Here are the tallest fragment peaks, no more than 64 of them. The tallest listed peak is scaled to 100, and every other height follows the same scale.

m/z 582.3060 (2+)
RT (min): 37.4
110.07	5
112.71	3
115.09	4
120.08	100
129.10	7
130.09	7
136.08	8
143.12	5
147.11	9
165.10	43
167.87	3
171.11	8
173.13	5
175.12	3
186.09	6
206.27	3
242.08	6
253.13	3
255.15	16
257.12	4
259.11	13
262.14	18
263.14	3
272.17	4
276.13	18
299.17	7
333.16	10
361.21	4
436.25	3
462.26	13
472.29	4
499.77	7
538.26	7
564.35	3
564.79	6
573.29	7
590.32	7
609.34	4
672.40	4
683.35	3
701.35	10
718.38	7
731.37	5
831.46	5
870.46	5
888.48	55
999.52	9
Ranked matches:
1. FQGLQQTVDK, confident, 99%
Modified residues: none
Error: -0.7 ppm
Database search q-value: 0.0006
From protein: Cubilin (CUBN, O60494)
Position in protein: 124-133
Protein's organism: Homo sapiens
Precursor neutral mass: 1162.597 Da
Order not fixed by the main ion series: F1-Q2
What each peak is: [(147.11, "y1"), (262.14, "y2"), (361.21, "y3"), (462.26, "y4"), (590.32, "y5"), (718.38, "y6"), (831.46, "y7"), (888.48, "y8"), (276.13, "b2"), (333.16, "b3"), (129.10, "y1-18"), (130.09, "y1-17"), (701.35, "y6-17"), (999.52, "y9-17"), (499.77, "y9-18^2+"), (259.11, "b2-17"), (143.12, "internal GL-28"), (171.11, "internal GL"), (186.09, "internal QG"), (257.12, "internal QQ"), (299.17, "internal QGL"), (120.08, "imm F")]

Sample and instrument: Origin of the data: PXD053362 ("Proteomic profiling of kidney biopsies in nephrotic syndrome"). The origin of the sample is Homo sapiens. Recorded for this sample: material: laser-microdissected kidney biopsy tissue (FFPE); clinical group: idiopathic nephrotic syndrome. Enzyme: trypsin. Mass spectrometer Orbitrap Exploris 480, fragmentation HCD.